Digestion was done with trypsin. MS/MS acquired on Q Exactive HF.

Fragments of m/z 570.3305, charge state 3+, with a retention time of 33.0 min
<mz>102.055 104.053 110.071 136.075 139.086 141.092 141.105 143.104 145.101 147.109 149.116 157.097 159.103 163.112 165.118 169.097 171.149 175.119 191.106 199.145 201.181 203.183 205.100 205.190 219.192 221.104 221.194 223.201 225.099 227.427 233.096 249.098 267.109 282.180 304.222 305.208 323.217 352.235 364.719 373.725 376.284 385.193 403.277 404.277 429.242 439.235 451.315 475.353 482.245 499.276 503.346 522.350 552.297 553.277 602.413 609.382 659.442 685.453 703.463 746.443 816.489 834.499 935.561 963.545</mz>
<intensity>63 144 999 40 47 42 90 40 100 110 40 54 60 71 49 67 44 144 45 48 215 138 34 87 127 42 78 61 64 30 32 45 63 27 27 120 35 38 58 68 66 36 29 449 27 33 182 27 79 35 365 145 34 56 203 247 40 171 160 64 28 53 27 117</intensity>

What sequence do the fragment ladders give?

The neutral mass of the precursor (m/z 570.3305, 3+) is 1707.970 Da.

y fragments, read from the C-terminus, starting with one water and one proton (19.018):
y1 451.315: +432.297 = K(+304.21)
y2 522.350: +71.035 = A
y3 609.382: +87.032 = S
y4 746.443: +137.061 = H
MH+ - last y ion: 962.53 = residues left unassigned

Beginning at a proton (1.007), read the b ions from the N-terminus:
b1 404.277: +403.270 = V with the terminal +304.21
b2 503.346: +99.069 = V
b3 602.413: +99.067 = V
b4 703.463: +101.050 = T
b5 834.499: +131.036 = M
b6 963.545: +129.046 = E

Match = [iTRAQ8plex]-VVVTMEHSAK[iTRAQ8plex], mass (calc.) = 1707.980 Da.

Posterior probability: 0.99
Annotated peaks: y1 at 451.315 | y2 at 522.350 | y3 at 609.382 | y4 at 746.443 | y4^2 at 373.725 | b1 at 404.277 | b2 at 503.346 | b3 at 602.413 | b4 at 703.463 | b5 at 834.499 | b6 at 963.545 | y4-H2O^2 at 364.719 | y5-H2O^2 at 429.242 | b4-H2O at 685.453 | b5-H2O at 816.489 | a1 at 376.284 | a2 at 475.353 | internal-TM-CO at 205.100 | internal-TM at 233.096 | internal-EH-H2O at 249.098 | internal-EH at 267.109 | E immonium at 102.055 | M immonium at 104.053 | H immonium at 110.071 | whole tag at 305.208